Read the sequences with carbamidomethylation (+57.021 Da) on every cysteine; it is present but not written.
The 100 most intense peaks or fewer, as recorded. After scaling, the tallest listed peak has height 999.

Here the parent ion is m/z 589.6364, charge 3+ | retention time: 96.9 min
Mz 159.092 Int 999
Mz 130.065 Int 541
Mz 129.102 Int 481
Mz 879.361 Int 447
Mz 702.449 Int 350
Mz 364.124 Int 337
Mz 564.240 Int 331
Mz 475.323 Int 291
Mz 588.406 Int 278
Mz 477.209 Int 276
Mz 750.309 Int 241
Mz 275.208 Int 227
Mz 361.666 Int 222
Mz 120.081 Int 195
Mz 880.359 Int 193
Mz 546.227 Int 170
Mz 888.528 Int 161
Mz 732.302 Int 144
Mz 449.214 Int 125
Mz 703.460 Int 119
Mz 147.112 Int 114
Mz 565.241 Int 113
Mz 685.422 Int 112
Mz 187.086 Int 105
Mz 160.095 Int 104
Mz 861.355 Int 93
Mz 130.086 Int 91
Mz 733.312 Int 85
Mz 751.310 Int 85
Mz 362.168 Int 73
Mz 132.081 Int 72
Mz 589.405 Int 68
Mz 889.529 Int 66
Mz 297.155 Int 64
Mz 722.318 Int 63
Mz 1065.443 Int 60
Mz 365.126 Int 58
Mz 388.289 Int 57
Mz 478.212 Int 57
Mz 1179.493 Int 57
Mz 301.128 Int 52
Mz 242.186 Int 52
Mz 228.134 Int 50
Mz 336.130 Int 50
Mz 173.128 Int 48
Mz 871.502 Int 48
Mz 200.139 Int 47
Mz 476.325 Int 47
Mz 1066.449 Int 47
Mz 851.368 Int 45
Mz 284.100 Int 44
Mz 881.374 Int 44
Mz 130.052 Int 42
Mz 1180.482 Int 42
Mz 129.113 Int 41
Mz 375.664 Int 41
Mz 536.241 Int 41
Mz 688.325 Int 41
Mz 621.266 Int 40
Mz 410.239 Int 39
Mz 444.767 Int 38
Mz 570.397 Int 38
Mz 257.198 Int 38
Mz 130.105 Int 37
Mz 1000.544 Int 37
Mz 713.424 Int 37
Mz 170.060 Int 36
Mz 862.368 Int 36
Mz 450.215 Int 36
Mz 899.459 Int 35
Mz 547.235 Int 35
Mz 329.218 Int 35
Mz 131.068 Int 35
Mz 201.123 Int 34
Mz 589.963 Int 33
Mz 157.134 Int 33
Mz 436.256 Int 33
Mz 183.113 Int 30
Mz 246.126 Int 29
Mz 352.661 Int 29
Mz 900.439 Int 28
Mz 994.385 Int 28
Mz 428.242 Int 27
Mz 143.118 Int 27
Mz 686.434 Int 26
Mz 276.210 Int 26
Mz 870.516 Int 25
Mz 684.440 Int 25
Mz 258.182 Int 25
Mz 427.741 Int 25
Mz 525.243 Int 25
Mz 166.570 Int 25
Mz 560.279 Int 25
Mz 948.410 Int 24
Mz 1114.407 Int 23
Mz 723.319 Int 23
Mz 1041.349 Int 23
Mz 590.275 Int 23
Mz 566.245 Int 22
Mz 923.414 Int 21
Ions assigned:
ion	m/z
y1 +K	147.112
y2 +K	275.208
y3 +I	388.289
y4 +S	475.323
y6 +NL	702.449
y7 +W	888.528
y7(2+)	444.767
b3 +(pyro)-QDH	364.124
b4 +L	477.209
b5 +S	564.240
b6(2+) +W	375.664
b7 +E	879.361
b8 +W	1065.443
b9 +N	1179.493
y1-18	129.102
y1-17	130.086
y2-18	257.198
y2-17	258.182
y5-18	570.397
y6-18	684.440
y6-17	685.422
y7-18	870.516
y7-17	871.502
y7-17(2+)	436.256
y8-17	1000.544
b5-18	546.227
b6-18	732.302
b7-18	861.355
a3	336.130
a4	449.214
a7	851.368
int. LS-28	173.128
int. LS-18	183.113
int. NL-28	200.139
int. LS	201.123
int. NL	228.134
int. IK	242.186
int. WN	301.128
int. SIK	329.218
immonium W	159.092
immonium W M+1	160.095
y2 M+1	276.210
b3 M+1	365.126
a4 M+1	450.215
y4 M+1	476.325
b4 M+1	478.212
b5-18 M+1	547.235
b5 M+1	565.241
b5 M+2	566.245
b6-18 M+1	733.312
b7 M+1	880.359
y7 M+1	889.529
b8 M+1	1066.449
Peptide matches:
1. (pyro)-QDHLSWEWNLSIKK (99%)
Formula: C82H119N21O23
Precursor error: +4.9 ppm
Share of listed intensity explained: 67%
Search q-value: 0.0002
Organism: Homo sapiens
Order not fixed by the main ion series: Q1-H3

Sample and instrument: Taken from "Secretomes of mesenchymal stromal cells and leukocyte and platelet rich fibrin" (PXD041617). Source organism: Homo sapiens. Proteolysis was carried out with trypsin. The instrument was LTQ Orbitrap Elite, and the fragmentation method was HCD.